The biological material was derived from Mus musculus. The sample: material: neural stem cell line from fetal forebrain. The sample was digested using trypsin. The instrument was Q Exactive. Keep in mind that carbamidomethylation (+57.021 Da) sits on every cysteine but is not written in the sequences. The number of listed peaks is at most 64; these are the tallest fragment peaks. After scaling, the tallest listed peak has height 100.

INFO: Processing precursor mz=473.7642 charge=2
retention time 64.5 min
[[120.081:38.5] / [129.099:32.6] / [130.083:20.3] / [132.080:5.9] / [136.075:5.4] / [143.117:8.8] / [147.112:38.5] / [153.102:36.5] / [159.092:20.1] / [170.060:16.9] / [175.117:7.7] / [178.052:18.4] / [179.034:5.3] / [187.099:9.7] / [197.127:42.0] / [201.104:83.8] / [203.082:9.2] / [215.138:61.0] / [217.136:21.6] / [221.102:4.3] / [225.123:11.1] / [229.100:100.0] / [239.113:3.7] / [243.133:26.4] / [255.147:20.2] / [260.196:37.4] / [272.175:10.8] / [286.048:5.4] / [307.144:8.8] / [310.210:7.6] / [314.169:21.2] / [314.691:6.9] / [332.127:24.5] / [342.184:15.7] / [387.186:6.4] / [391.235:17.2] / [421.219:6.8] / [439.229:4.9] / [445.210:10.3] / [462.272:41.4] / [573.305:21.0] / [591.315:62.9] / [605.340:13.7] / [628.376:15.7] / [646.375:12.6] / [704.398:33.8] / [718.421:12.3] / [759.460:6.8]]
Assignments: 147.11 -> y1 +K | 260.20 -> y2 +L | 391.24 -> y3 +M | 462.27 -> y4 +A | 591.32 -> y5 +E | 704.40 -> y6 +I | 243.13 -> b2 +EL | 573.31 -> y5-H2O | 225.12 -> b2-H2O | 215.14 -> a2 | 314.17 -> int(IEA) | 332.13 -> int(EAM) | 445.21 -> int(IEAM)
Match: ELIEAMLK (probable, 90%)
Precursor error: -7.0 ppm
Matched intensity: 39%
Cleavages seen: 6 of 7
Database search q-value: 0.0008
Species: Mus musculus
Observed mass: 945.514 Da